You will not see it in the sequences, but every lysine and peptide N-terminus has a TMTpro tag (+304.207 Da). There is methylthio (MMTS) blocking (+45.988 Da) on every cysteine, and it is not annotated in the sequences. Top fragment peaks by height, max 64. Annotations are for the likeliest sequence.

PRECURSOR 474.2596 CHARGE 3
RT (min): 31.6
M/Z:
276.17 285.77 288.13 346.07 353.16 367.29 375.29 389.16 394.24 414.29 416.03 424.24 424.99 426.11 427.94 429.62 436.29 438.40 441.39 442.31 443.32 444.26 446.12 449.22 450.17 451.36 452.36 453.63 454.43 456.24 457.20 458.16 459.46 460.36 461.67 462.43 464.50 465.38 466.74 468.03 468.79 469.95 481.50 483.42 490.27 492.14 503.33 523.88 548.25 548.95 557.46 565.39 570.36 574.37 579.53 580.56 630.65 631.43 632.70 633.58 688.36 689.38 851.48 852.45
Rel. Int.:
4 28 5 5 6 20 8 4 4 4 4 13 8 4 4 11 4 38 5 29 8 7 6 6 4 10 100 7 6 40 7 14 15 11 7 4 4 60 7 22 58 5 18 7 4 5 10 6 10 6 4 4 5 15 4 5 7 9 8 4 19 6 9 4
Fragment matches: 375.29 -> y3; 503.33 -> y4; 574.37 -> y5; 688.36 -> y6; 851.48 -> y7; 490.27 -> y8++; 442.31 -> b1; 570.36 -> b2; 285.77 -> b2++; 367.29 -> b3++; 424.24 -> b4++; 523.88 -> b6++; 481.50 -> y8-H2O++; 414.29 -> a1; 443.32 -> b1 iso1; 689.38 -> y6 iso1; 852.45 -> y7 iso1
Top candidate: HQYNAQLSR
Confidence: 0.99
Modifications: only the fixed ones; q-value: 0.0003; Source protein: Trichoplein keratin filament-binding protein (TCHP, Q9BT92); Observed mass: 1419.757 Da

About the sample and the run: The sample material stems from Homo sapiens. The study used BioID proximity labelling to identify proteins near the receptor tyrosine kinase ALK in neuroblastoma cells. Cells expressing inducible ALK-BirA* fusions were stimulated with ALKAL ligands with or without the ALK inhibitor lorlatinib. Biotinylated proteins were pulled down and quantified by TMT multiplexing. Sample conditions: strain: neuroblastoma cell line expressing inducible ALK-BirA*; material: cells; extract: streptavidin pull-down of biotinylated proteins. Proteins were proteolysed with trypsin. Fragmentation was carried out by CID, with Orbitrap Fusion Lumos as the instrument. Fragment m/z values are accurate only to about 0.5.